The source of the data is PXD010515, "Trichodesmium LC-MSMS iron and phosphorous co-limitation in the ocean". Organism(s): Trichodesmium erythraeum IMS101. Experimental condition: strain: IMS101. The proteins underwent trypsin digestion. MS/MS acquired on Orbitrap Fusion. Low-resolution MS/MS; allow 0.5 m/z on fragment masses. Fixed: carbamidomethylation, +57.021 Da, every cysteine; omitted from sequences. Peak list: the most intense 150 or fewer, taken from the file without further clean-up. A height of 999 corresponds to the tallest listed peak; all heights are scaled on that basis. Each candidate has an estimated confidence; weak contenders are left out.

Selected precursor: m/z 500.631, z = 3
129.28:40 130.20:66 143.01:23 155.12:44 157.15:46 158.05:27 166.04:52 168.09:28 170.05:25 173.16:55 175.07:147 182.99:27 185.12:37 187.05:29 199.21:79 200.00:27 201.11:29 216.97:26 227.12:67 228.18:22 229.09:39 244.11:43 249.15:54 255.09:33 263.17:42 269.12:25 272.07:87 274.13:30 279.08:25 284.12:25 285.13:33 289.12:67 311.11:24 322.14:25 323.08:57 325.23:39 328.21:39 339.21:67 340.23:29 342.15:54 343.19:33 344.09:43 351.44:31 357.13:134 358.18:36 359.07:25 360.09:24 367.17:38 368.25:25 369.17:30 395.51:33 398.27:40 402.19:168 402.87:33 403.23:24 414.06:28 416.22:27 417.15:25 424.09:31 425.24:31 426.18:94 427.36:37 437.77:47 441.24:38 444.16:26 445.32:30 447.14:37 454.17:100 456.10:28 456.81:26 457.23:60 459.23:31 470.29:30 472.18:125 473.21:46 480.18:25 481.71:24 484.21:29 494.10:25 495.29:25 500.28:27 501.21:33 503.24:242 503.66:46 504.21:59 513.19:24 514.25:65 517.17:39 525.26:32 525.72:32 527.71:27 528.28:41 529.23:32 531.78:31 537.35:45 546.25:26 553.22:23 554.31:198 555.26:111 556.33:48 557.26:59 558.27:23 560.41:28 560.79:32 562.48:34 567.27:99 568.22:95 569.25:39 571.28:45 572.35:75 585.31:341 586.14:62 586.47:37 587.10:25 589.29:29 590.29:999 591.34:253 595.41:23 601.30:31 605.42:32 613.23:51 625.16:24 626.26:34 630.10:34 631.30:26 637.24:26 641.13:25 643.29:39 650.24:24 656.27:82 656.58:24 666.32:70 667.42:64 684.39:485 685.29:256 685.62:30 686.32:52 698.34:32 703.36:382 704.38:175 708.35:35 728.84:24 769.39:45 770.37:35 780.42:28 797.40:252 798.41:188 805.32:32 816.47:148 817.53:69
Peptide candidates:
* KDLDLVIISTINR	99%
Modified residues: none | Formula: C66H118N18O21 | Theoretical neutral mass: 1498.8719 Da | Explained intensity: 48% | Backbone bonds with an ion: 11 of 12 | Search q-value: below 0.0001 | Organism: Trichodesmium erythraeum | Order taken from the database: K1-D2
Labelled peaks: 175.07 y1, 289.12 y2, 402.19 y3, 503.24 y4, 590.29 y5, 703.36 y6, 816.47 y7, 244.11 b2, 357.13 b3, 472.18 b4, 585.31 b5, 684.39 b6, 797.40 b7, 272.07 y2-NH3, 454.17 b4-H2O, 567.27 b5-H2O, 358.18 b3 iso1, 473.21 b4 iso1, 586.14 b5 iso1, 591.34 y5 iso1, 685.29 b6 iso1, 704.38 y6 iso1, 817.53 y7 iso1